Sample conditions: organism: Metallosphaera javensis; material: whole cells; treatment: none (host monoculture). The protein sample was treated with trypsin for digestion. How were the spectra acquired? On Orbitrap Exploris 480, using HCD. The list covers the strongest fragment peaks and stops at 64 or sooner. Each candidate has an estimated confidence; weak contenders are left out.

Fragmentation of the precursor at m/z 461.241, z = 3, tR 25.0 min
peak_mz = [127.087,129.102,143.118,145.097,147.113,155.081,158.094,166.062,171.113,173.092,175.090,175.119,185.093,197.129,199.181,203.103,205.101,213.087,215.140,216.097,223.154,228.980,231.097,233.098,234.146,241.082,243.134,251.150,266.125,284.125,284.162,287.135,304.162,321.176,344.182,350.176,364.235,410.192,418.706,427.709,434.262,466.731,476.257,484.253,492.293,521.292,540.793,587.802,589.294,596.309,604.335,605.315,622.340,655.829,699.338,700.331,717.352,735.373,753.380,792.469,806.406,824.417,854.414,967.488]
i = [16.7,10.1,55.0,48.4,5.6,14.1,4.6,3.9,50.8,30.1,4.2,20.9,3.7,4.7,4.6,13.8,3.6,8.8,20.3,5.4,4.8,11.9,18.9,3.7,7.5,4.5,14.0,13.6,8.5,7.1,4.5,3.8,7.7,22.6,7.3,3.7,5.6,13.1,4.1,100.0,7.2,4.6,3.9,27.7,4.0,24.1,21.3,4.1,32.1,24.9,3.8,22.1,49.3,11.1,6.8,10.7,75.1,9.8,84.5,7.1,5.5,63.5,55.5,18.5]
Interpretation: ATELLHQEGVER, very high
Modifications: none
Formula: C58H96N18O21
Calculated monoisotopic mass: 1380.6997 Da
Bond coverage: 8 of 11
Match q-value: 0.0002
Peak identities: 145.10 a2 | 155.08 b2-H2O | 158.09 y1-NH3 | 173.09 b2 | 175.12 y1 | 203.10 TE-CO internal | 213.09 TE-H2O internal | 215.14 EL-CO internal | 223.15 LH-CO internal | 231.10 TE internal | 243.13 EL internal | 251.15 LH internal | 266.13 HQ internal | 284.13 b3-H2O | 287.14 y2-NH3 | 304.16 y2 | 344.18 TEL internal | 350.18 y6-H2O++ | 364.24 LLH internal | 418.71 y7-H2O++ | 427.71 y7++ | 484.25 y8++ | 492.29 LLHQ internal | 540.79 y9++ | 589.29 y5 | 596.31 y10-H2O++ | 605.32 y10++ | 699.34 y6-H2O | 700.33 y6-NH3 | 717.35 y6 | 854.41 y7 | 967.49 y8